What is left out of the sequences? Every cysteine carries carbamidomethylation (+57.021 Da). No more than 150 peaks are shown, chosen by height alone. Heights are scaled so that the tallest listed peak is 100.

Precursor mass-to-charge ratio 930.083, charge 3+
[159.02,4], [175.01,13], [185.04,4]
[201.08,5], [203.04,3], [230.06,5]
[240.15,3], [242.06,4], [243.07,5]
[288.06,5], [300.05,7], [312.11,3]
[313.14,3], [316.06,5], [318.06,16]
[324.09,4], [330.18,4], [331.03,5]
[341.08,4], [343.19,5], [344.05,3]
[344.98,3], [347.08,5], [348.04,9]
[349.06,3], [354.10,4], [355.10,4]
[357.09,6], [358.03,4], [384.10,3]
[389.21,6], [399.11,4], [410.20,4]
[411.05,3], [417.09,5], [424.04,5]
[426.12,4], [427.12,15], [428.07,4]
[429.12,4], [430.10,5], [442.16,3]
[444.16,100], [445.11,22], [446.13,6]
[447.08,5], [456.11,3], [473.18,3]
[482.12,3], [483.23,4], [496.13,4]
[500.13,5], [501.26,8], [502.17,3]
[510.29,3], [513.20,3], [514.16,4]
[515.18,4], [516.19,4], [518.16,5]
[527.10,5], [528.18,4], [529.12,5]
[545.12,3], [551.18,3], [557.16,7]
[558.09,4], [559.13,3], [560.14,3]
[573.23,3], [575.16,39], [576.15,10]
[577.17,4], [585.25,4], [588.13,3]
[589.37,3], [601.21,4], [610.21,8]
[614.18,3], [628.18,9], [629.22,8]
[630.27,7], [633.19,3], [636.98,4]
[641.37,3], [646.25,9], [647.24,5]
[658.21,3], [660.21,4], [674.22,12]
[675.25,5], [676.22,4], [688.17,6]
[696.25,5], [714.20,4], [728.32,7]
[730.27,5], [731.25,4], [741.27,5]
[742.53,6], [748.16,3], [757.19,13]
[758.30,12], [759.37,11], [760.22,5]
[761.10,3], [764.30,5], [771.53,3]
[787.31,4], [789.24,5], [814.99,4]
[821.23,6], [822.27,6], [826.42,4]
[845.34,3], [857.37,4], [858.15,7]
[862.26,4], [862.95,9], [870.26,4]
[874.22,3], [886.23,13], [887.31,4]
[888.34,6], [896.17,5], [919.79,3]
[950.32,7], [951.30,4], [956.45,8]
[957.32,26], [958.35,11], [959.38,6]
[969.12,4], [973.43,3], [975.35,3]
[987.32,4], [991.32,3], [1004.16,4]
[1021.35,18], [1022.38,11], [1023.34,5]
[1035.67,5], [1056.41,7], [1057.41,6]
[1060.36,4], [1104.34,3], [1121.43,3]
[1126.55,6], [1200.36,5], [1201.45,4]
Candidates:
1. TTDVTGAIESFTADDGSVAEM[Oxidation]VMPGDR: firm
Mods: oxidation on M21
Calculated mass: 2787.2215 Da
Share of listed intensity explained: 37%
Bonds covered: 13 of 26
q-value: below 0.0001
Protein match: Elongation factor Tu (tuf, Q118Z2)
Position in protein: 345-371
Order not shown by the fragments: G6-A7, I8-E9, S10-V18, V22-M23, G25-D26
What each peak is:
ion	m/z
y1	175.01
y3	347.08
y4	444.16
y6	674.22
y7	821.23
y8	950.32
y9	1021.35
b2	203.04
b3	318.06
b4	417.09
b5	518.16
b7	646.25
b9	888.34
y4-NH3	427.12
b7-H2O	628.18
b10-H2O	957.32
y5 or b6	575.16
y4-NH3 isotope	428.07
y4 isotope	445.11
b7 isotope	647.24
y6 isotope	675.25
y8 isotope	951.30
b10-H2O isotope	958.35
y9 isotope	1022.38

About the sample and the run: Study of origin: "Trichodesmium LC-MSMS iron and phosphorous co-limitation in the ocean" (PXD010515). The sample originates from Trichodesmium erythraeum IMS101. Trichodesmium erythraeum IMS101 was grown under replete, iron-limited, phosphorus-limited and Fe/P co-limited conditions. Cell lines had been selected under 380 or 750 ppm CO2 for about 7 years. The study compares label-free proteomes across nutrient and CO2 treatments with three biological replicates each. Recorded for this sample: strain: IMS101. The protease here was trypsin. Instrument | Orbitrap Fusion. Fragments were measured at unit resolution, so match them within 0.5 m/z.